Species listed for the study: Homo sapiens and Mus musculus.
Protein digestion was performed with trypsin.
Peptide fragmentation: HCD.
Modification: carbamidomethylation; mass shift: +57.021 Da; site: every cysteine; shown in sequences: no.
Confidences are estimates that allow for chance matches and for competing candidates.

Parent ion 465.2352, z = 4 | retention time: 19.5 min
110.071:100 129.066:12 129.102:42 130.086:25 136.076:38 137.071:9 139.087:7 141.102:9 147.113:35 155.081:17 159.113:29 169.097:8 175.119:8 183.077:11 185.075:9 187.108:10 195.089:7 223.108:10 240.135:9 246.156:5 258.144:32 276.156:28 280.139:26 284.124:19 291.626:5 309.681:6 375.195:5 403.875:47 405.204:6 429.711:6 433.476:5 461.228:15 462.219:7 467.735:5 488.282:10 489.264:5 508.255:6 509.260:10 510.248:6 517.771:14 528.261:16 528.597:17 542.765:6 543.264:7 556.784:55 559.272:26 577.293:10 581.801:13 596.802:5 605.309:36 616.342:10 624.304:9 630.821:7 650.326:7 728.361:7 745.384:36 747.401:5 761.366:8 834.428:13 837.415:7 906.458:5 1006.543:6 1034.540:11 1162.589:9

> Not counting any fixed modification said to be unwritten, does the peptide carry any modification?
No, there is none to report.

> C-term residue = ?
Lysine, written K.

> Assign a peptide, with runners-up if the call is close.
GAGHEIREAIQHPADEK
Assignment confidence: 99%

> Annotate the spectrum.
110.07: imm H
129.07: b2
129.10: y1-H2O
130.09: y1-NH3
141.10: int PA-CO
147.11: y1
169.10: int PA
195.09: int GH
258.14: y2-H2O
276.16: y2
280.14: y5++
284.12: int PAD
461.23: b9++
462.22: y4
509.26: b10-NH3++
517.77: b10++
528.26: b15+++
528.60: b15+++ M+1
559.27: y5
577.29: y15+++
581.80: b11++
650.33: b12++
1006.54: a10
1034.54: b10
1162.59: b11

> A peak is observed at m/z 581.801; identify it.
At m/z 581.801: b11++, corresponding to the first 11 residues (GAGHEIREAIQ), charge 2+.

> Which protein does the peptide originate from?
CYFIP-related Rac1 interactor B (CYRIB, Q9NUQ9, Homo sapiens), residues 58 to 74; it is shared, with other genes numbering 1.

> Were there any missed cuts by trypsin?
The count is 1, after R7.

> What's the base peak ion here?
You are looking at imm H at m/z 110.071, which corresponds to the immonium ion of histidine.